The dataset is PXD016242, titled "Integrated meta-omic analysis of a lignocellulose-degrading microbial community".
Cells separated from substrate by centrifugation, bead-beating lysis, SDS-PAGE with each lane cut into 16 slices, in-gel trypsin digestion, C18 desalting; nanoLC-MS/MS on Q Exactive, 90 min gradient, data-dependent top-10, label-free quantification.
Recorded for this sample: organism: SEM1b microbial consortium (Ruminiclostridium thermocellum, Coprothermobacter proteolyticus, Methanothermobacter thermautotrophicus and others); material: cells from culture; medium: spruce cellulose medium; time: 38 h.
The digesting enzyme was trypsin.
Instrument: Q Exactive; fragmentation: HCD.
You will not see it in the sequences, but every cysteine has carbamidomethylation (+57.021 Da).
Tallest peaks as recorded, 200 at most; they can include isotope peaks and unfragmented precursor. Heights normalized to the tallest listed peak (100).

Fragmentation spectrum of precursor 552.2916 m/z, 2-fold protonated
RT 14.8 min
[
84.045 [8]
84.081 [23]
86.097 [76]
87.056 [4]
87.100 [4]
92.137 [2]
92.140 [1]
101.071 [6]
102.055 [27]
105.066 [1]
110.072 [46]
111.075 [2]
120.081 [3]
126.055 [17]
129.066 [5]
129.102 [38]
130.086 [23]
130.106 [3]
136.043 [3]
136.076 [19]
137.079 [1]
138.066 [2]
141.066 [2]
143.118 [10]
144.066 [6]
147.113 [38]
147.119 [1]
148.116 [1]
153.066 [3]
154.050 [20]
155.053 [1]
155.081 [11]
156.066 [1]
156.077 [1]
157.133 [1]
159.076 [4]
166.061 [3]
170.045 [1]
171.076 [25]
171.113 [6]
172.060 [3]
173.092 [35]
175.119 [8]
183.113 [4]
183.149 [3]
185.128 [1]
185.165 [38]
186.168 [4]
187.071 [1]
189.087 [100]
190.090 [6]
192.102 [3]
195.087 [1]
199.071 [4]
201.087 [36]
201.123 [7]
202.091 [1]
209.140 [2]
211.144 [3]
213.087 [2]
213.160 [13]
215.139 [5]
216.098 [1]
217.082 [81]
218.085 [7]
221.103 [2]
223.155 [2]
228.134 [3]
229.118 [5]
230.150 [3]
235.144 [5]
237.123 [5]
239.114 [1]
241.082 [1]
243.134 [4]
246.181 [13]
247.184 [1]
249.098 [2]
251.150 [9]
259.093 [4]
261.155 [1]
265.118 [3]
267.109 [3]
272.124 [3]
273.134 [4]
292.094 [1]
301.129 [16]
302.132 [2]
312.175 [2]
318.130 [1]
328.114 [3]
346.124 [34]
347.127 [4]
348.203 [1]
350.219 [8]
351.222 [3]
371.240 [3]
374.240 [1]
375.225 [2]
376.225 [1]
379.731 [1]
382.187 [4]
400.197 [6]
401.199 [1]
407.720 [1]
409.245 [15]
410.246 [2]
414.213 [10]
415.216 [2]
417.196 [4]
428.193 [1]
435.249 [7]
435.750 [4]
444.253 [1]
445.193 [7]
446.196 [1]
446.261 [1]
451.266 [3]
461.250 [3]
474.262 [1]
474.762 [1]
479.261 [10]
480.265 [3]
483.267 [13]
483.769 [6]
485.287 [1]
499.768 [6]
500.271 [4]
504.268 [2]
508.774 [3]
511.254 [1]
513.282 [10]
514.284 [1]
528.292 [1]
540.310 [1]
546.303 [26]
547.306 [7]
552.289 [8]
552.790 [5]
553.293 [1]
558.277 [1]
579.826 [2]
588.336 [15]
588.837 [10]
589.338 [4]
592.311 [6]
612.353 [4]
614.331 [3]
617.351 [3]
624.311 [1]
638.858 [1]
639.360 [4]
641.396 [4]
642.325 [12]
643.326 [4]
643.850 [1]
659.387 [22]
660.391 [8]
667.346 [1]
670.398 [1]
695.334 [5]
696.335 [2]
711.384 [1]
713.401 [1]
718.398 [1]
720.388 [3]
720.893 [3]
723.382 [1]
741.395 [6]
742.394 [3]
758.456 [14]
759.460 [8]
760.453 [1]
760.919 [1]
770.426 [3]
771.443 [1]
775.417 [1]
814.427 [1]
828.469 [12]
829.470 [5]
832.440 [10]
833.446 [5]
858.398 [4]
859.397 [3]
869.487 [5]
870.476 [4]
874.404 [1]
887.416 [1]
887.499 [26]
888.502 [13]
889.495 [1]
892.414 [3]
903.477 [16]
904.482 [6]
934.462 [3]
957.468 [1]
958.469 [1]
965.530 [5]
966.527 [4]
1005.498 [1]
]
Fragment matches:
E-H2O immonium: 84.045
K-NH3 immonium: 84.081
L/I immonium: 86.097
L/I immonium isotope: 87.100
E immonium: 102.055
H immonium: 110.072
H immonium isotope: 111.075
y1-H2O: 129.102
y1-NH3: 130.086
y1-H2O isotope: 130.106
Y immonium: 136.076
Y immonium isotope: 137.079
y1: 147.113
y1 isotope: 148.116
internal VI-CO: 185.165
internal VI-CO isotope: 186.168
a2: 189.087
a2 isotope: 190.090
b2-H2O: 199.071
internal EV-CO: 201.123
internal VI: 213.160
b2: 217.082
b2 isotope: 218.085
internal IH-CO: 223.155
internal EV: 229.118
internal EE-H2O: 241.082
y2: 246.181
y2 isotope: 247.184
internal IH: 251.150
internal EE: 259.093
internal HY-CO: 273.134
internal HY: 301.129
internal HY isotope: 302.132
a3: 318.130
b3-H2O: 328.114
b3: 346.124
b3 isotope: 347.127
internal VIH: 350.219
internal VIH isotope: 351.222
y6++: 379.731
internal HYV: 400.197
internal HYV isotope: 401.199
y3: 409.245
y3 isotope: 410.246
internal IHY: 414.213
internal IHY isotope: 415.216
a4: 417.196
y7-H2O++: 435.249
y7-H2O++ isotope: 435.750
y7++: 444.253
b4: 445.193
b4 isotope: 446.196
internal EVIH: 479.261
internal EVIH isotope: 480.265
y8-H2O++: 499.768
y8-H2O++ isotope: 500.271
y8++: 508.774
internal VIHY: 513.282
internal VIHY isotope: 514.284
y4-H2O: 528.292
y4: 546.303
y4 isotope: 547.306
precursor++: 552.289
precursor++ isotope: 552.790
precursor++ 2nd isotope: 553.293
b5: 558.277
y5: 659.387
y5 isotope: 660.391
b6: 695.334
b6 isotope: 696.335
y6: 758.456
y6 isotope: 759.460
b7: 858.398
b7 isotope: 859.397
y7-H2O: 869.487
y7-NH3: 870.476
y7: 887.499
y7 isotope: 888.502
b8: 957.468
Candidate sequences:
  SEEVIHYVK | very strong
Mods: none
Intensity explained: 65%
Protein: Putative 8-amino-7-oxononanoate synthase/2-amino-3-ketobutyrate coenzyme A ligase (Cst_c23550, L7VM73)
Position in protein: 253-261
Peptide ends: one end was not made by the enzyme